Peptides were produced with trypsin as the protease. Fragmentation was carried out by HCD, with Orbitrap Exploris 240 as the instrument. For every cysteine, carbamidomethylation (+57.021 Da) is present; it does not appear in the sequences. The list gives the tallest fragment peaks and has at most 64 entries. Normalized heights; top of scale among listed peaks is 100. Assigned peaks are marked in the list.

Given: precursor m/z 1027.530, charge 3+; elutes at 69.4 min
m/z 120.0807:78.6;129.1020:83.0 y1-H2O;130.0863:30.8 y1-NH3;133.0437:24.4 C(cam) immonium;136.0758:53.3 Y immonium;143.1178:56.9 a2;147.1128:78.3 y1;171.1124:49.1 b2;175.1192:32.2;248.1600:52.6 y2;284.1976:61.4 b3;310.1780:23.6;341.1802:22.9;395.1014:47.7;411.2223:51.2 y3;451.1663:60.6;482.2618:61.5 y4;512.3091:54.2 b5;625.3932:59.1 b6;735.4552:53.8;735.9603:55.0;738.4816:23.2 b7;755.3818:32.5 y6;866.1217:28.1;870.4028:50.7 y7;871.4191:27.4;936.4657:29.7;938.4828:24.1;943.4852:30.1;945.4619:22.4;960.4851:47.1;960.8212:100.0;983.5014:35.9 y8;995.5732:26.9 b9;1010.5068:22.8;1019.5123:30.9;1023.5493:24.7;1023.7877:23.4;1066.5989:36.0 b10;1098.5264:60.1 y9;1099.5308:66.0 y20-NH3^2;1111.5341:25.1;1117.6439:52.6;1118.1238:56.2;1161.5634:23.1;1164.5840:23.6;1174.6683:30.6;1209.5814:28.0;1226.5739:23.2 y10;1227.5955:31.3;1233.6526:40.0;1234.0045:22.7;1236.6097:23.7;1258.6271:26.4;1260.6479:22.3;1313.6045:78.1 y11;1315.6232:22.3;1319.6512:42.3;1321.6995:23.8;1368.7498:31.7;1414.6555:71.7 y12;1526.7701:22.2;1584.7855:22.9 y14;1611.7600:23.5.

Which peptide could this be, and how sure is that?
AVILDLLQEALTESGLTSQDIDCIAYTK (secure, 99%)

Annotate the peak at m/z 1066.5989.
Ion: b10. m/z: 1066.5989. Corresponds to the first 10 residues (AVILDLLQEA), charge 1+.

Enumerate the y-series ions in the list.
y1, y2, y3, y4, y6, y7, y8, y9, y10, y11, y12 and y14.

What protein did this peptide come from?
tRNA N6-adenosine threonylcarbamoyltransferase (OSGEP, Q9NPF4), residues 51 to 78.